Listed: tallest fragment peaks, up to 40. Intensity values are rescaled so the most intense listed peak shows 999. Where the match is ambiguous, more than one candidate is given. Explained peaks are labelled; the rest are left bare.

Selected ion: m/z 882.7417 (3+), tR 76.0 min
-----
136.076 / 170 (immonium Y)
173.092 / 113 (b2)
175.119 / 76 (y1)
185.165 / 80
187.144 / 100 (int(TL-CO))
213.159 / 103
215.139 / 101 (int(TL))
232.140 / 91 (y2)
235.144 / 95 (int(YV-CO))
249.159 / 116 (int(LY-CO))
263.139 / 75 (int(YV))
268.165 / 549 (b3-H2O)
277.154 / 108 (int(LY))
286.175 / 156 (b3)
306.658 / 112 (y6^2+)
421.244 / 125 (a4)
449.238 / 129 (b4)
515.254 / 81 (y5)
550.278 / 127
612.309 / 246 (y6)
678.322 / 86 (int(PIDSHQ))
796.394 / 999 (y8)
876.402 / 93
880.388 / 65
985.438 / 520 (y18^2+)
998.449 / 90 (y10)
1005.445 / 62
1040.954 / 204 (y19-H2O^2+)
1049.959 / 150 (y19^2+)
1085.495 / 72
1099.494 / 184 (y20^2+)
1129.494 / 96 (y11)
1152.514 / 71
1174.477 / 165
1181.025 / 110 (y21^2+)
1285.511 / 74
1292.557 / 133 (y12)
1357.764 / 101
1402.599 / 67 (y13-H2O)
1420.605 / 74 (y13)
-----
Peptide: ATLYVEPIDSHQYMSDPSPPGEGR (0.99)
Chemical formula: C115H172N30O40S; Error: -1.3 ppm; Share of listed intensity explained: 84%; Bond coverage: 14 of 23; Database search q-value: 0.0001; Residues whose order the peaks leave open: A1-T2, P7-H11, S15-D16, P17-S18, P20-E22

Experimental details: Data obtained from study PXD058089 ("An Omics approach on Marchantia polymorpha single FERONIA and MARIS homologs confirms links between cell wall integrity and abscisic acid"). Sample source (organism): Marchantia polymorpha. The sample: run type: fraction series; material: thallus with rhizoids; pooled conditions: Tak-1, Tak-2, Mpfer-1, Mpmri-1; extract: strong cation exchange fractionation; fraction: SCX fraction 6. Digested with trypsin. Instrument used: Q Exactive Plus. Fragmentation used: HCD.